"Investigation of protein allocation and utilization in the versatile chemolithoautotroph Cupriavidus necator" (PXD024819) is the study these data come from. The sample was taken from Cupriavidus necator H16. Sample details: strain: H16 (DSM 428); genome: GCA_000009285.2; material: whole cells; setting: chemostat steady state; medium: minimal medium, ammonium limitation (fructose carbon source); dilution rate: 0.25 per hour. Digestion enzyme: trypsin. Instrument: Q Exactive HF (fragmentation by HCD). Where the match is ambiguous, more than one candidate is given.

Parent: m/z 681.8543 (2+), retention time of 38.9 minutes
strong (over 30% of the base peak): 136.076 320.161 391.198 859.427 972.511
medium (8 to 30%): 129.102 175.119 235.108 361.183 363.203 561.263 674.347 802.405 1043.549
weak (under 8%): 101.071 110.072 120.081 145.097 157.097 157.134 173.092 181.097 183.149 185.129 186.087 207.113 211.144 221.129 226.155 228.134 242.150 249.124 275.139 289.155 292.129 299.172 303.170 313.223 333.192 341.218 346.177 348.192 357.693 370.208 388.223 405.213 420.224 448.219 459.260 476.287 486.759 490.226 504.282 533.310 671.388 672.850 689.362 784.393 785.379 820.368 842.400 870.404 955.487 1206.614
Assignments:
ion	m/z
imm Q	101.07
a(2)	129.10
imm Y	136.08
b(2)	157.10
int AI-CO	157.13
y(1)	175.12
int AI	185.13
int GQ	186.09
int YA-CO	207.11
int YA	235.11
int QI	242.15
int IGQ	299.17
b(3)	320.16
int YAI	348.19
y(3)	361.18
a(4)	363.20
int AIGQ	370.21
b(4)	391.20
int YAIG	405.21
a(5)	476.29
y(9) 2+	486.76
y(4)	490.23
b(5)	504.28
y(5)	561.26
precursor-H2O 2+	672.85
y(6)	674.35
b(7)	689.36
y(7)-H2O	784.39
y(7)-NH3	785.38
y(7)	802.41
y(8)-NH3	842.40
y(8)	859.43
y(9)-NH3	955.49
y(9)	972.51
y(10)	1043.55
y(11)	1206.61
Possible peptides:
* GVYAIGQIAEGER [0.99]
Share of listed intensity explained: 90%
Backbone bonds with an ion: 10 of 12
From protein: Putative methyltransferase (H16_A3682, Q0K5I2)
Residues: 33-45
Taxon: Cupriavidus necator
Order not fixed by the main ion series: G1-V2, G11-E12